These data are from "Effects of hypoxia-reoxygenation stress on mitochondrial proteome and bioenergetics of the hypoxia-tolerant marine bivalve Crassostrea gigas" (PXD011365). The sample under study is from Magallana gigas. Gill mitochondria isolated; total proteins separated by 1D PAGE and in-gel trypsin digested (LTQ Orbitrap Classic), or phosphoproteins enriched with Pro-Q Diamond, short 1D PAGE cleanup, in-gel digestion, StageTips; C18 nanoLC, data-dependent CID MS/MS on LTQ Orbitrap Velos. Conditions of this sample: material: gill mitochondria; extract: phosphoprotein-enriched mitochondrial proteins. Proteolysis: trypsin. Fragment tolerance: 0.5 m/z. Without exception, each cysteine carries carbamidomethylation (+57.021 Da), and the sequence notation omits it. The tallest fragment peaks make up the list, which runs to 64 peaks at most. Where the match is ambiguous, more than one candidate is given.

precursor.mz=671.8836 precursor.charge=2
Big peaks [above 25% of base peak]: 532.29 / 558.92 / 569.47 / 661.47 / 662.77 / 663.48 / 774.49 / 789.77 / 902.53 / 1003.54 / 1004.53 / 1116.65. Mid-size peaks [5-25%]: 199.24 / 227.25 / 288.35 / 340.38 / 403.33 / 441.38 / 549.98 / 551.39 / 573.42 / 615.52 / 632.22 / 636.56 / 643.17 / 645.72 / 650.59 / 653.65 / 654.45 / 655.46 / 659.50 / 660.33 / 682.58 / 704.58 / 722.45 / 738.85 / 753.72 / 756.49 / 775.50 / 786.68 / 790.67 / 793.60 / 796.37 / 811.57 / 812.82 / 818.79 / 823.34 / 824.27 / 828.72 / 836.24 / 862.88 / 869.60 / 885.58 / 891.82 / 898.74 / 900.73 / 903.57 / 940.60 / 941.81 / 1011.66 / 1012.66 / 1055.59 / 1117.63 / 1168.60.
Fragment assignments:
m/z 199.24: a2
m/z 227.25: b2
m/z 288.35: y2
m/z 340.38: b3
m/z 403.33: y3
m/z 441.38: b4
m/z 532.29: y4
m/z 551.39: b5-H2O
m/z 558.92: y9++
m/z 569.47: b5
m/z 615.52: y10++
m/z 661.47: y5
m/z 662.77: precursor-H2O++
m/z 682.58: b6
m/z 756.49: y6-H2O
m/z 774.49: y6
m/z 775.50: y6 13C
m/z 793.60: b7-H2O
m/z 811.57: b7
m/z 902.53: y7
m/z 903.57: y7 13C
m/z 940.60: b8
m/z 1003.54: y8
m/z 1004.53: y8 13C
m/z 1055.59: b9
m/z 1116.65: y9
m/z 1117.63: y9 13C
m/z 1168.60: b10
Top candidate: LLITQLEEDLR
Match confidence: almost certain, 99%
Mods: none
Molecular formula: C59H103N15O20
Calculated monoisotopic mass: 1341.7504 Da
Precursor error: +1.7 ppm
Matched intensity: 62%
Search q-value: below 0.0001
Precursor neutral mass: 1341.753 Da
Order not fixed by the main ion series: none